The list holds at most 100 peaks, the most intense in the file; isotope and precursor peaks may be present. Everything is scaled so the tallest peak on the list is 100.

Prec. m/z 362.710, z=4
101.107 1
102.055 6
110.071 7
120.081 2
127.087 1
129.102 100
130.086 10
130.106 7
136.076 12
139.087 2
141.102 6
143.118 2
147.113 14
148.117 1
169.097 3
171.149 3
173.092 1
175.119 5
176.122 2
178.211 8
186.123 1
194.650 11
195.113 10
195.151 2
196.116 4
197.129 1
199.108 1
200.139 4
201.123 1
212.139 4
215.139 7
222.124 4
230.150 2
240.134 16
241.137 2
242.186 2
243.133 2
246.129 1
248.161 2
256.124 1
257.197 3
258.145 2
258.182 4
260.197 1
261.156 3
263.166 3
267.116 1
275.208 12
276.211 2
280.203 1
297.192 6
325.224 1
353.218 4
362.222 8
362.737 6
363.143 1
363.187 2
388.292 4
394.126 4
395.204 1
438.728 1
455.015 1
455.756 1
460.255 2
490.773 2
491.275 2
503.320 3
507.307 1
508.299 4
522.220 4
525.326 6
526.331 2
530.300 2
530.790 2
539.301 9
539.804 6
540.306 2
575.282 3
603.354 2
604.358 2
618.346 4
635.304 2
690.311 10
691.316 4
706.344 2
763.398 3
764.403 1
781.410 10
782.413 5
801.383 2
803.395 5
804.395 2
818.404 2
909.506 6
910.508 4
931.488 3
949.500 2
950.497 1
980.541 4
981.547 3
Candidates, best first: {"[Acetyl]-ISKNFEIGELKK": "99%"}
Chemical formula: C66H110N16O20 | Calculated monoisotopic mass: 1446.8082 Da | Intensity explained: 46% | Observed mass: 1446.811 Da | Residues the ladder does not order: I1-S2, N4-G8
Fragment matches:
101.11: K immonium
102.06: E immonium
120.08: F immonium
129.10: y1-H2O
130.09: y1-NH3
130.11: y1-H2O iso1
147.11: y1
148.12: y1 iso1
194.65: y3 2+
195.15: y3 2+ iso1
215.14: a2
243.13: b2
257.20: y2-H2O
258.18: y2-NH3
275.21: y2
276.21: y2 iso1
353.22: b3-H2O
388.29: y3
530.30: y9-H2O 2+
539.30: y9 2+
539.80: y9 2+ iso1
540.31: y9 2+ iso2
603.35: y10 2+
931.49: b8

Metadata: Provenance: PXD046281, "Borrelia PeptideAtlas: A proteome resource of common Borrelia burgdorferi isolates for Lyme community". organism=Borreliella burgdorferi. Conditions of this sample: run type: fraction series; strain: B31-5A4; extract: total proteome, high pH reversed-phase fractionation; fraction: fraction 2.